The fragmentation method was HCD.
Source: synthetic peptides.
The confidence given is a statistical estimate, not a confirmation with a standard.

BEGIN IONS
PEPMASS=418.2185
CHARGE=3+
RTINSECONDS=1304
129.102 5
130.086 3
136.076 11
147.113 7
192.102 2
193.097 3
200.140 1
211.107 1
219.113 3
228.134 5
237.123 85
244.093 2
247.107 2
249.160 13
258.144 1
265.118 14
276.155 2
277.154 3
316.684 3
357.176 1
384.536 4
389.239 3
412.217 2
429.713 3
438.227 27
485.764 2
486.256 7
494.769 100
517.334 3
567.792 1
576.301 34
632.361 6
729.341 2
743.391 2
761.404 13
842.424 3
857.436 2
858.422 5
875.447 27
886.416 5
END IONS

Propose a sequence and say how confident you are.
TYINEDKLEK (very high, 99%)

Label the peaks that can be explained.
129.102: y1-18, 130.086: y1-17, 136.076: imm(Y), 147.113: y1, 200.140: internal IN-28, 228.134: internal IN, 237.123: a2, 244.093: internal NE, 247.107: b2-18, 249.160: internal YI-28, 258.144: y2-18, 265.118: b2, 276.155: y2, 277.154: internal YI, 316.684: y5^2, 357.176: internal INE, 384.536: y9^3, 389.239: y3, 412.217: precursor-18^3, 429.713: y7-17^2, 438.227: y7^2, 485.764: y8-18^2, 486.256: y8-17^2, 494.769: y8^2, 517.334: y4, 567.792: y9-17^2, 576.301: y9^2, 632.361: y5, 743.391: y6-18, 761.404: y6, 857.436: y7-18, 858.422: y7-17, 875.447: y7